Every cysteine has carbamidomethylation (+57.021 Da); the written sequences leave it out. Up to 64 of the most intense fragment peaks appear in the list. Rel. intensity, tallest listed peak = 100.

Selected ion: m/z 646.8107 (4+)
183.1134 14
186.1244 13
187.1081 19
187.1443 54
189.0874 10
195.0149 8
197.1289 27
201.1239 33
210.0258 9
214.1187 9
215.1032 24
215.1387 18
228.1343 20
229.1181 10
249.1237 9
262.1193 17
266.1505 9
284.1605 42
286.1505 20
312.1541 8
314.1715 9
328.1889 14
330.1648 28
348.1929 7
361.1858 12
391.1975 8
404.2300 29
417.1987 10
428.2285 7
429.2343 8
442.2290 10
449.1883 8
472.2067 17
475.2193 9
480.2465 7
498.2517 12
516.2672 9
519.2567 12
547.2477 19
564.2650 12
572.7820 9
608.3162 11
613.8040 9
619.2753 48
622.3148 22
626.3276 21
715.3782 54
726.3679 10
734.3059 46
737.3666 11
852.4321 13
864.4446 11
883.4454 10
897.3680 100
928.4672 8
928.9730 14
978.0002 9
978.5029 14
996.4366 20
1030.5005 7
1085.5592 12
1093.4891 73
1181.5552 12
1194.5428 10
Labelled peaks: 472.2067: y3 +CHR; 619.2753: y4 +F; 734.3059: y5 +D; 897.3680: y6 +Y; 449.1883: y6^2; 996.4366: y7 +V; 1093.4891: y8 +P; 547.2477: y8^2; 1194.5428: y9 +T; 286.1505: b2 +RE; 626.3276: b5 +PKD; 883.4454: b7 +WA; 442.2290: b7^2; 1030.5005: b8 +F; 572.7820: b9^2 +N; 622.3148: b10^2 +V; 608.3162: b5-18; 564.2650: b9-17^2; 613.8040: b10-17^2; 737.3666: b12-18^2; 186.1244: internal NV-28; 197.1289: internal PV; 214.1187: internal NV; 249.1237: internal FT; 262.1193: internal FN; 348.1929: internal VFT; 361.1858: internal FNV; 475.2193: internal PVYD
Hits:
- REPKDWAFNVFTPVYDFCHR	very strong, 99%
Modifications: only the fixed ones; Molecular formula: C120H166N32O31S; Theoretical neutral mass: 2583.2117 Da; Matched intensity: 50%; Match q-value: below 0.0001; Taxon: Leishmania tarentolae
Another precursor seems to contribute: LSTLDVVQYLAAKEEAHPVDWAK/4 at m/z 646.59, with 201.1239: b2; 404.2300: y3; 519.2567: y4; 715.3782: y6; 852.4321: y7; 1181.5552: y10

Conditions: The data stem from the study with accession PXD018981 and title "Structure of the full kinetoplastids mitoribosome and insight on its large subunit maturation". The study's record names Leishmania tarentolae and Trypanosoma cruzi cruzi. Enzyme: trypsin. The fragmentation method was HCD, and the measurements were made on Q Exactive.